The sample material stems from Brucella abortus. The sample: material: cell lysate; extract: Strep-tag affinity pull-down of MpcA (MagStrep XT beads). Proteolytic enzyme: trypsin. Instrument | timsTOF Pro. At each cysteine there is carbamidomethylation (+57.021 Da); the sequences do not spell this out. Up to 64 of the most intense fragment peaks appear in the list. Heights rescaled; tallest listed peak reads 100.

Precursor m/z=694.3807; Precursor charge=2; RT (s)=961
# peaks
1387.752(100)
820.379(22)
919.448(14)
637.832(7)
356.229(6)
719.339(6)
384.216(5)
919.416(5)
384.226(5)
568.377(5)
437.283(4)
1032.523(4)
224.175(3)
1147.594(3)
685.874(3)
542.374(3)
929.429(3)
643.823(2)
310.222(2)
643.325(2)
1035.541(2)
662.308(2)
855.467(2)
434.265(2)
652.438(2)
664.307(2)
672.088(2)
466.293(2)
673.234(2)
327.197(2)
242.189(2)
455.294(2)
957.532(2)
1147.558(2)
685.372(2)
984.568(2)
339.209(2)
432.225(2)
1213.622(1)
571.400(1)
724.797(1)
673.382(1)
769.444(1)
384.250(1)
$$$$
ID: LKNIVTGETQER
Confidence: 99%
Mods: none
Monoisotopic mass: 1386.7467 Da
Mass error: +0.1 ppm
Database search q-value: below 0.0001
Protein: Thioredoxin reductase (trxB, Q57C14)
Residues: 226-237
Species: Brucella abortus
Peak identities: 432.225 [y3], 662.308 [y5], 719.339 [y6], 820.379 [y7], 919.448 [y8], 1032.523 [y9], 637.832 [y11++], 242.189 [b2], 356.229 [b3], 568.377 [b5], 1213.622 [b11], 224.175 [b2-H2O], 339.209 [b3-NH3], 685.372 [precursor-H2O++], 685.874 [precursor-NH3++], 1387.752 [precursor]